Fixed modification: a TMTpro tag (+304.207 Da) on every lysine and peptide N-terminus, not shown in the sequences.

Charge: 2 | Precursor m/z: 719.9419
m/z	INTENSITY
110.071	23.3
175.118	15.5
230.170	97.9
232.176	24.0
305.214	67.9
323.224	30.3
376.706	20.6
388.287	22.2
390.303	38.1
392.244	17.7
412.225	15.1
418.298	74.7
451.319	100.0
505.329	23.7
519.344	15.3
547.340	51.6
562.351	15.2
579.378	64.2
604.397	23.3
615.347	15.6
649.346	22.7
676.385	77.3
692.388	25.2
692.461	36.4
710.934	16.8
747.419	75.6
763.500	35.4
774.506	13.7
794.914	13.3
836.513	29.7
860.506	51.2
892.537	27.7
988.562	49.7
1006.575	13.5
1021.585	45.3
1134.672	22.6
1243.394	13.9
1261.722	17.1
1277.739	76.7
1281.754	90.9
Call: IEEALQK [tentative] / LEEALQK [tentative]
I/L variants: identical fragment masses.
Fragment assignments for the leading candidate: 451.319 is y1, 676.385 is b3, 747.419 is b4, 418.298 is b1, 305.214 is cleaved tag, 579.378 is y2, 547.340 is b2, 860.506 is b5, 988.562 is b6, 1021.585 is y6, 390.303 is a1, 692.461 is y3, 763.500 is y4, 892.537 is y5, 710.934 is p-18^2, 519.344 is a2, 562.351 is y2-17

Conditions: Source organism: Mus musculus. Conditions of this sample: strain: C57BL/6J; genotype: wild type; mixed in run: ages 6, 15, 24 and 30 months. The digest was prepared with trypsin. Run on Orbitrap Fusion Lumos.